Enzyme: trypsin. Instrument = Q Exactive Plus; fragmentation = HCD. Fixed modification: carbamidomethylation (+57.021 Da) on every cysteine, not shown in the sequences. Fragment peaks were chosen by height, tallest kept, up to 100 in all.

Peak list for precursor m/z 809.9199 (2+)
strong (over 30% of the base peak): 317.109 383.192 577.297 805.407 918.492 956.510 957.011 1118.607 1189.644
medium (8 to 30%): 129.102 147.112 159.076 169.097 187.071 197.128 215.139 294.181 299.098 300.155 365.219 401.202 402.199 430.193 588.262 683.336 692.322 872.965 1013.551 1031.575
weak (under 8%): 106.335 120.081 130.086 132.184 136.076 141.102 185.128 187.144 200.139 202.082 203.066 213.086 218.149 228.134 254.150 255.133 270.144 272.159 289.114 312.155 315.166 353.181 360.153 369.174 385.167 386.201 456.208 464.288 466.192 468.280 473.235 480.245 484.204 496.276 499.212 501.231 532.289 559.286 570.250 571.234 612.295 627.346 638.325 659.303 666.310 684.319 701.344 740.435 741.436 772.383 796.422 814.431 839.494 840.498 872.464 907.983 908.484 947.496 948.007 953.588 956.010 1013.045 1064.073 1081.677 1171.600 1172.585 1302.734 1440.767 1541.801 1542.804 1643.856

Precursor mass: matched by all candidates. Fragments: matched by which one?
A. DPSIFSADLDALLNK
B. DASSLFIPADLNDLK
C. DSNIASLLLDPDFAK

Option C.

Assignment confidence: 99%
Peaks accounted for: 147.112 (y1) | 218.149 (y2) | 365.219 (y3) | 480.245 (y4) | 577.297 (y5) | 692.322 (y6) | 805.407 (y7) | 918.492 (y8) | 1031.575 (y9) | 1118.607 (y10) | 1189.644 (y11) | 1302.734 (y12) | 203.066 (b2) | 317.109 (b3) | 430.193 (b4) | 501.231 (b5) | 588.262 (b6) | 701.344 (b7) | 814.431 (b8) | 129.102 (y1-H2O) | 130.086 (y1-NH3) | 200.139 (y2-H2O) | 559.286 (y5-H2O) | 299.098 (b3-H2O) | 484.204 (b5-NH3) | 570.250 (b6-H2O) | 571.234 (b6-NH3) | 683.336 (b7-H2O) | 684.319 (b7-NH3) | 796.422 (b8-H2O) | 289.114 (a3) | 402.199 (a4) | 473.235 (a5) | 159.076 (internal-AS) | 185.128 (internal-IA) | 202.082 (internal-SN) | 213.086 (internal-DP) | 228.134 (internal-NI) | 254.150 (internal-IAS-H2O) | 272.159 (internal-IAS) | 315.166 (internal-SNI) | 360.153 (internal-PDF) | 386.201 (internal-SNIA) | 120.081 (imm F)
Likely interfering peptide: DALTLPATTTDEDKLVLYGLFK (3+), giving 187.071 (b2) | 294.181 (y2) | 300.155 (b3) | 401.202 (b4) | 464.288 (y4) | 627.346 (y5) | 740.435 (y6)